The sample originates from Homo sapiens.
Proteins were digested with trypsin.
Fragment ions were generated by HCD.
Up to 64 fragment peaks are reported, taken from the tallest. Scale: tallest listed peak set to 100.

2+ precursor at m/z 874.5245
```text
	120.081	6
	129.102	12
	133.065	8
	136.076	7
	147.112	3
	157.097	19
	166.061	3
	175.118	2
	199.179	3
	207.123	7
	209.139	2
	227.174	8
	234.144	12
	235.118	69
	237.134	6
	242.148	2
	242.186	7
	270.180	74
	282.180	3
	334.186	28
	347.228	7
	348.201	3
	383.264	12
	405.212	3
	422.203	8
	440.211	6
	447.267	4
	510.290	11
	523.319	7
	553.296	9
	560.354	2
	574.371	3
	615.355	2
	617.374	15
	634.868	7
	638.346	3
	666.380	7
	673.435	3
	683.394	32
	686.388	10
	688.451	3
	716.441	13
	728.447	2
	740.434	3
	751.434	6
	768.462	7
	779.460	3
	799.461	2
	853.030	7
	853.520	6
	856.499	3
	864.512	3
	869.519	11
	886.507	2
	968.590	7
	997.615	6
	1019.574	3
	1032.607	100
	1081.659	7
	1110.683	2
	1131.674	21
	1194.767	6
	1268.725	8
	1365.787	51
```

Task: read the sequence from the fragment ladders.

With a charge of 2+, the precursor at m/z 874.5245 amounts to 1747.034 Da as a neutral molecule.

The y-ion series, read from the C-terminus, with a start of 19.018 (water plus a proton):
y1 147.112: +128.094 = K
y2 234.144: +87.032 = S
y3 347.228: +113.084 = L/I
y4 510.290: +163.062 = Y
y5 638.346: +128.056 = Q
y6 751.434: +113.088 = L/I
y7 864.512: +113.078 = L/I
y9 1032.607: +168.095 = a gap that may be A + P (this step gives no order)
y10 1131.674: +99.067 = V
y11 1268.725: +137.051 = H
y12 1365.787: +97.062 = P
From the last y ion to the whole peptide (MH+): 382.25 = a gap, left open

b series, reading in from the N-terminus, initial value a proton (1.007):
b? 157.097: +156.090 = a gap that may be R, or G + V (this step gives no order)
b? 270.180: +113.083 = L/I
b? 383.264: +113.084 = L/I
b? 617.374: +234.110 = a gap that may be A + Y, or F + S, or H + P (this step gives no order)
b? 716.441: +99.067 = V
b? 997.615: +281.174 = a gap, left open

Sequence with mass gaps: (156.090 Da)LLPHV(168.095 Da)LLQYLSK. Leu and Ile weigh the same, so both are written L.

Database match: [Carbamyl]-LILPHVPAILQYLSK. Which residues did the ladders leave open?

156.090 = [Carbamyl]-L (calculated 156.090)
168.095 = PA (calculated 168.090)
Peptide mass: 1747.040 Da (calculated).

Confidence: confident, 99%
Assignments: [(129.102, "a1"), (136.076, "imm. Y"), (147.112, "y1"), (157.097, "b1"), (199.179, "internal IL-CO"), (207.123, "internal PH-CO"), (209.139, "internal HV-CO"), (227.174, "internal IL"), (234.144, "y2"), (235.118, "internal PH"), (237.134, "internal HV"), (242.148, "internal LQ"), (242.186, "a2"), (270.180, "b2"), (282.180, "internal PAI"), (334.186, "internal PHV"), (347.228, "y3"), (348.201, "internal LPH"), (383.264, "b3"), (405.212, "internal LQY"), (447.267, "internal LPHV"), (510.290, "y4"), (523.319, "internal PAILQ"), (615.355, "internal PHVPAI"), (617.374, "b5"), (634.868, "y11²⁺"), (638.346, "y5"), (683.394, "y12²⁺"), (686.388, "internal PAILQY"), (688.451, "a6"), (716.441, "b6"), (751.434, "y6"), (864.512, "y7"), (997.615, "b9"), (1032.607, "y9"), (1131.674, "y10"), (1268.725, "y11"), (1365.787, "y12")]